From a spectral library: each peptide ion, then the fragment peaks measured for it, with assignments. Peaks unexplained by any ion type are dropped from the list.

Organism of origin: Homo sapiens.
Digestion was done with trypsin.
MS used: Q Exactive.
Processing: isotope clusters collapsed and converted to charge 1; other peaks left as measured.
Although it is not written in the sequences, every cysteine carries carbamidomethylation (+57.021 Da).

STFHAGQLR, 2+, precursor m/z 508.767
BEGIN PEAKS
- 681.379/999 y6
- 544.320/877 y5
- 110.072/622 immonium H
- 120.081/450 immonium F
- 473.282/368 y4
- 828.448/347 y7
- 175.119/171 y1
- 285.135/135 internal FH
- 1016.532/101 parent
- 161.092/95 a2
- 189.087/92 b2
- 209.103/73 internal HA
- 445.219/67 a4
- 473.214/58 b4
- 171.076/36 b2-H2O
- 158.092/36 y1-NH3
- 271.177/35 y2-NH3
- 288.202/35 y2
- 101.071/32 immonium Q
- 181.108/31 internal HA-CO
- 664.351/31 y6-NH3
- 527.294/29 y5-NH3
- 318.143/27 b3-H2O
- 356.172/25 internal FHA
- 394.184/24 internal HAGQ
- 370.207/24 internal AGQL
END PEAKS
Est. probability: 0.99

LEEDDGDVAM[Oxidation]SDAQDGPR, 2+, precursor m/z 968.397
BEGIN PEAKS
- 329.194/999 y3
- 999.452/806 y10-CH4SO
- 1063.448/736 y10
- 845.374/567 y8
- 243.135/465 b2
- 215.140/424 a2
- 928.412/292 y9-CH4SO
- 758.345/251 y7
- 643.314/242 y6
- 1098.516/201 y11-CH4SO
- 992.411/168 y9
- 1162.510/142 y11
- 175.120/137 y1
- 444.222/117 y4
- 1334.561/86 y13
- 288.083/71 internal DDG
- 774.278/65 b7
- 1277.537/62 y12
- 372.177/61 b3
- 403.112/51 internal DDGD
- 231.061/47 internal DD
- 572.277/45 y5
- 360.105/42 internal EDD
- 342.092/40 internal EDD-H2O
- 272.171/36 y2
- 387.152/33 internal DGDV
END PEAKS
Est. probability: 0.99

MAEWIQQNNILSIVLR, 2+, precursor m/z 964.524
BEGIN PEAKS
- 1297.748/999 y11
- 1169.707/860 y10
- 1041.628/564 y9
- 700.469/542 y6
- 1410.838/527 y12
- 332.129/404 b3
- 587.391/344 y5
- 175.119/341 y1
- 203.085/337 b2
- 159.092/336 immonium W
- 387.271/336 y3
- 102.056/260 immonium E
END PEAKS
Est. probability: 0.99

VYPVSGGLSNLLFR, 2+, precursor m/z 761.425
BEGIN PEAKS
- 1063.588/999 y10
- 169.133/510 internal PV-CO
- 1259.711/411 y12
- 976.555/220 y9
- 136.076/216 immonium Y
- 197.128/200 internal PV
- 1162.657/195 y11
- 235.144/145 a2
- 749.429/120 y6
- 919.532/93 y8
- 263.139/78 b2
- 284.160/69 internal PVS
- 175.119/64 y1
- 862.516/39 y7
- 120.081/33 immonium F
- 360.191/31 b3
- 662.396/30 y5
- 1241.705/29 y12-H2O
- 322.188/28 y2
- 435.271/24 y3
- 266.150/21 internal PVS-H2O
- 1422.770/19 y13
- 315.167/18 internal LSN
- 341.181/18 internal PVSG
- 548.357/17 y4
- 261.123/16 internal YP
- 187.108/15 internal VS
- 398.202/13 internal PVSGG
- 305.161/11 y2-NH3
END PEAKS
Est. probability: 0.99